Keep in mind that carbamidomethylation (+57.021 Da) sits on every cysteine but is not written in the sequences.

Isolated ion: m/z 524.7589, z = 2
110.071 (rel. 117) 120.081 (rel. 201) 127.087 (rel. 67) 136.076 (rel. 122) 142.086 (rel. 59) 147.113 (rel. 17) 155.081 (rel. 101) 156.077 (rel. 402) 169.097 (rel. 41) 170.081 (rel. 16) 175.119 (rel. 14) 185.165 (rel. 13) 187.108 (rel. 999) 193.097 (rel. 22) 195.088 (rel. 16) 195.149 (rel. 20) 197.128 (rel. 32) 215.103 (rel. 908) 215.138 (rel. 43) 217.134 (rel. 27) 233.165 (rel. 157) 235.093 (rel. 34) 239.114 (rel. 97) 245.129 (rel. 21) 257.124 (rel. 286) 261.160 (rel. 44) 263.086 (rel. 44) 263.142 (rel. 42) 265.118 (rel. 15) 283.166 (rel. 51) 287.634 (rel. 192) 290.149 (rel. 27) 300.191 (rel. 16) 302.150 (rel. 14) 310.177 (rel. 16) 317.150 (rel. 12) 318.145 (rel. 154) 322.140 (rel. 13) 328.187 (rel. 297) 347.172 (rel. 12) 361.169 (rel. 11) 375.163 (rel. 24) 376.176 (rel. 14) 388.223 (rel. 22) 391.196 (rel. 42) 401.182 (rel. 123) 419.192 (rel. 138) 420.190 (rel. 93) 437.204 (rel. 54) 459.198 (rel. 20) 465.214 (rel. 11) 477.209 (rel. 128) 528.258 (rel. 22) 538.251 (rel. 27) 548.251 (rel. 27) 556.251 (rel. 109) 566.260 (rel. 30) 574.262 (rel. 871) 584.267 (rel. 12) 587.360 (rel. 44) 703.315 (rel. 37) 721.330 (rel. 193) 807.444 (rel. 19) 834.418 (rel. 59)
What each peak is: y1 156.077, y2 257.124, y3 420.190, y4 477.209, y5 574.262, y5(2+) 287.634, y6 721.330, y6(2+) 361.169, y7 834.418, b2 215.103, b3 328.187, y2-18 239.114, y4-18 459.198, y5-18 556.251, y6-18 703.315, b3-18 310.177, a2 187.108, a3 300.191, int PG-28 127.087, int PG 155.081, int FP-28 217.134, int LF-28 233.165, int FP 245.129, int LF 261.160, int YT 265.118, int FPG 302.150, int PGY 318.145, int GYT 322.140, int PGYT 419.192, int FPGY 465.214, imm H 110.071, imm F 120.081, imm Y 136.076
First choice: DVLFPGYTH - confident, 99%
Elemental formula: C50H69N11O14
Calculated monoisotopic mass: 1047.5025 Da
Precursor mass error: +0.7 ppm
Bond coverage: 7 of 8
Taxon: Homo sapiens
Order not fixed by the main ion series: D1-V2

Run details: Source species: Homo sapiens. Ion dissociation was performed by HCD.